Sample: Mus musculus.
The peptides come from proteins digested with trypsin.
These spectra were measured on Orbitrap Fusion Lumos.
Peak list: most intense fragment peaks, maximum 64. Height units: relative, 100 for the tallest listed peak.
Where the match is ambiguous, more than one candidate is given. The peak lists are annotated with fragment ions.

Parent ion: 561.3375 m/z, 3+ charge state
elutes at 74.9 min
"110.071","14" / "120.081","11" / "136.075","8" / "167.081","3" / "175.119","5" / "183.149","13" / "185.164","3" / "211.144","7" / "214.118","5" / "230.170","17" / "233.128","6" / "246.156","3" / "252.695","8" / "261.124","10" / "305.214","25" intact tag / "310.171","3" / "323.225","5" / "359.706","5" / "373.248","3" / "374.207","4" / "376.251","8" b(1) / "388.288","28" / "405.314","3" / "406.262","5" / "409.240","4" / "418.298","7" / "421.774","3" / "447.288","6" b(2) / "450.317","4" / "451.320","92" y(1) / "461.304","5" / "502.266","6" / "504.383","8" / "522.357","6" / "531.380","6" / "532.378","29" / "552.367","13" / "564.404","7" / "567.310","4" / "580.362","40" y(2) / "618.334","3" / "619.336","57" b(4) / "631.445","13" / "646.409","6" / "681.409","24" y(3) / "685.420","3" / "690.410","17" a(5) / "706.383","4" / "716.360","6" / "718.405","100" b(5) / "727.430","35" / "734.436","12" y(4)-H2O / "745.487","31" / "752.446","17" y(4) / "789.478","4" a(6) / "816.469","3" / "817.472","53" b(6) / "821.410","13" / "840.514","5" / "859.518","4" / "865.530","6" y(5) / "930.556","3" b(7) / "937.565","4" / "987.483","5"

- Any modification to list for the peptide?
  Yes, list a TMTpro tag on the N-terminus, deamidation on N3 and a TMTpro tag on K11.

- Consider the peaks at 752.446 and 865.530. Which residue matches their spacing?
  A residue mass of 113.084, that of leucine or isoleucine (L/I), matches the observed gap of 113.084.

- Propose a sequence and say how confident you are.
  1) [TMTpro]-AAN[Deamidated]GVVLATEK[TMTpro]: 95%

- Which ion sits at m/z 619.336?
  The ion observed at m/z 619.336 is b(4). It represents the first 4 residues (AANG), charge 1+.

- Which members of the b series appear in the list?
  b1, b2, b4, b5, b6 and b7.

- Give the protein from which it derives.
  Proteasome subunit alpha type-2 (Psma2, P49722), residues 40 to 50.

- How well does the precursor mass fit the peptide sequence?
  Computed m/z 561.3375, giving 0.0 ppm error.